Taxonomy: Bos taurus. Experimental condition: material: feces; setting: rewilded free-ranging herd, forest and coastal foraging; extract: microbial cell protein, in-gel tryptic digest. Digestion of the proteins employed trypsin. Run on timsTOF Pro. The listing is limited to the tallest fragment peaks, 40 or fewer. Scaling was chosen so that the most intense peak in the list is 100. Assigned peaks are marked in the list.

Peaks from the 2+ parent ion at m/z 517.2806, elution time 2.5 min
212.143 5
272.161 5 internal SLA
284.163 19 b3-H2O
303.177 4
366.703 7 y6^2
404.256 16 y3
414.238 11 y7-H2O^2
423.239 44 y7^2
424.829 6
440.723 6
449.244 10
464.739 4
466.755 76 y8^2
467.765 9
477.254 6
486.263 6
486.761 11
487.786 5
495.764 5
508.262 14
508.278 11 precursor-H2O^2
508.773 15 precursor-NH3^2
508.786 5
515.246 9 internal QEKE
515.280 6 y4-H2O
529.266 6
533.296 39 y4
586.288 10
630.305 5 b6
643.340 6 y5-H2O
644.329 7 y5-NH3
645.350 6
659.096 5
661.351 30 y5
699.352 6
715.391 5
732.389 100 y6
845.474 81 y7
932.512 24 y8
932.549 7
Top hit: TSLAQEKEK (almost certain, 99%)
PTMs: none
Chemical formula: C43H76N12O17
Precursor mass error: +1.5 ppm
Explained intensity: 78%
From protein: Glutamyl aminopeptidase (ENPEP, Q32LQ0)
Location: 811-819
Protein's organism: Bos taurus
Observed mass: 1032.547 Da
Stretches of unproven order: K7-K9